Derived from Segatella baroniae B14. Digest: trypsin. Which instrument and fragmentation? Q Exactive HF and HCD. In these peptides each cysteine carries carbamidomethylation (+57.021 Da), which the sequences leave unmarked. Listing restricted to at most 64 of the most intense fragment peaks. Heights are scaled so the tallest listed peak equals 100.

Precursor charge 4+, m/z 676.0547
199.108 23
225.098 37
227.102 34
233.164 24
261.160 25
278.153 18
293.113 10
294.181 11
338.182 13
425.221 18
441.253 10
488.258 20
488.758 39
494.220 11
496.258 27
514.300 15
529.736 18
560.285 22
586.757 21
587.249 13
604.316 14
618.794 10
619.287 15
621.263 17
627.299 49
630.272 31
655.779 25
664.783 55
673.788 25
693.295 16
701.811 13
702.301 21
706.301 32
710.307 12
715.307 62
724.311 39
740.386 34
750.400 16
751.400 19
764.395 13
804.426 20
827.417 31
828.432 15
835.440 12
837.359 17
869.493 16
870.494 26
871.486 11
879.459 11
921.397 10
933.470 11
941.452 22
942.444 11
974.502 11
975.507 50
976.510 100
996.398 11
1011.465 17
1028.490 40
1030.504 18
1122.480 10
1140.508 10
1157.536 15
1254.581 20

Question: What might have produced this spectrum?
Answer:
1) HSLYGNRDDNSSTPESNSLMAFMK | 0.99

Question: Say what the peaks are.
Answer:
* 199.108 = internal-TP
* 225.098 = b2
* 227.102 = internal-PE
* 278.153 = y2
* 338.182 = b3
* 425.221 = y3
* 496.258 = y4
* 529.736 = b9++
* 586.757 = b10++
* 618.794 = y11-H2O++
* 619.287 = y11-NH3++
* 621.263 = b11-H2O++
* 627.299 = y5
* 630.272 = b11++
* 664.783 = b12-H2O++
* 673.788 = b12++
* 724.311 = b13++
* 740.386 = y6
* 827.417 = y7
* 837.359 = b15++
* 941.452 = y8
* 1011.465 = y9-NH3
* 1028.490 = y9
* 1140.508 = y10-NH3
* 1157.536 = y10
* 1254.581 = y11